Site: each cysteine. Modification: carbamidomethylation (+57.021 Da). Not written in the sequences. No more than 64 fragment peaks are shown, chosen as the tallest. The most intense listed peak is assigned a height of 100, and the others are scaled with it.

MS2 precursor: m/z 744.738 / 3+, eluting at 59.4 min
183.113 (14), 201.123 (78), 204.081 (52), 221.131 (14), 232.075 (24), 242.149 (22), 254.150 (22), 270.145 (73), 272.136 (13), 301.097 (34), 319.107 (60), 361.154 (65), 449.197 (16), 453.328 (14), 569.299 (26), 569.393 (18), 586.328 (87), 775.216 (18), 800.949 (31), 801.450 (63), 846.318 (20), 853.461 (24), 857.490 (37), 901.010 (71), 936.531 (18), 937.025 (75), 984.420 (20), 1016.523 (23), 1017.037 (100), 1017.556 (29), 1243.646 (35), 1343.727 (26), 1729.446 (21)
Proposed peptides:
- SLCASLLQVNYLQRPSINR | fairly confident
Modified residues: only the fixed ones
Formula: C96H162N30O29S
Share of listed intensity explained: 56%
Bond coverage: 6 of 18
Species: Leishmania mexicana
Residues the ladder does not order: S1-L2, L7-R14, P15-R19
Peaks accounted for: 586.328 [y5], 800.949 [y13²⁺], 857.490 [y14²⁺], 901.010 [y15²⁺], 936.531 [y16²⁺], 201.123 [b2], 361.154 [b3], 272.136 [y2-NH3], 569.299 [y5-NH3], 853.461 [y7-NH3], 1243.646 [y10-NH3], 183.113 [b2-H2O], 204.081 [int CA-CO], 232.075 [int CA], 242.149 [int LQ], 301.097 [int CAS-H2O], 319.107 [int CAS]

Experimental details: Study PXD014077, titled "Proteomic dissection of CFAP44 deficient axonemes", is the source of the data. Species: Leishmania mexicana MHOM/GT/2001/U1103. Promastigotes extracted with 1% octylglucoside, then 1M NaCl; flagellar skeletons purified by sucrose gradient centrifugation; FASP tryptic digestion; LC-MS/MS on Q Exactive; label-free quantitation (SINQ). Recorded for this sample: strain: MHOM/GT/2001/U1103 Cas9 T7; material: flagellar skeletons (axonemes) of promastigotes; genotype: parental (Cas9 T7); extract: detergent- and salt-insoluble flagellar skeleton fraction. Digestion was done with trypsin. Note that the data were acquired on Q Exactive with HCD fragmentation.